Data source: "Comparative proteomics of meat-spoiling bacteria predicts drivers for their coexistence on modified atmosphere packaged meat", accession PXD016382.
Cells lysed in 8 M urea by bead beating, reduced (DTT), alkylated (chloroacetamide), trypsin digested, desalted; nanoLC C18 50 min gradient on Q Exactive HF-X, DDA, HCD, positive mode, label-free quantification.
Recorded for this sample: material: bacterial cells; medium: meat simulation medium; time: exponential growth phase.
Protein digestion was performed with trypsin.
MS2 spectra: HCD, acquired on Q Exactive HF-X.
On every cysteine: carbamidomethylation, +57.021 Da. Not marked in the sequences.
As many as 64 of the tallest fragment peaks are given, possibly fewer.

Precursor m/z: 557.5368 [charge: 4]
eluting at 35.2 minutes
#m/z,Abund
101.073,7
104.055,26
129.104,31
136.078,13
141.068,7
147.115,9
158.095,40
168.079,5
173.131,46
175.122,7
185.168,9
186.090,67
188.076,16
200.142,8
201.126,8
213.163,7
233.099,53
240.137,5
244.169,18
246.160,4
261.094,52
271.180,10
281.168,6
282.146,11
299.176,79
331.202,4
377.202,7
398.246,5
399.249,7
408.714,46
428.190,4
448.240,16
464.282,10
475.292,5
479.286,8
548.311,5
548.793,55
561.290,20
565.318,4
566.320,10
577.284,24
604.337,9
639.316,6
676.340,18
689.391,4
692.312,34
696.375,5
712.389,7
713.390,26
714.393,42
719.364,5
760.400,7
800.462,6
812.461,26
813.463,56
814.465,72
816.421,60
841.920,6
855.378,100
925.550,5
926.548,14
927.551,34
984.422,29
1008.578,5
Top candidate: TVSEKYELSEETAAKPASMR (prob. 90%)
Formula: C94H155N25O35S
Precursor error: +15.4 ppm
Intensity explained: 14%
Bonds covered: 6 of 19
Stretches of unproven order: T1-V2, S3-K5, Y6-L8, S9-A14, P16-M19
Fragment assignments: 175.122 y1 +R; 561.290 y5; 689.391 y6 +K; 639.316 y12 2+; 841.920 y15 2+ +YEL; 676.340 y18 3+ +SEK; 201.126 b2 +TV; 158.095 y1-NH3; 173.131 a2; 104.055 imm(M); 136.078 imm(Y)
Likely co-fragmented peptide: MEYDEAMAR (2+), giving 246.160 y2; 261.094 b2; 377.202 y3; 448.240 y4; 577.284 y5; 692.312 y6; 855.378 y7; 984.422 y8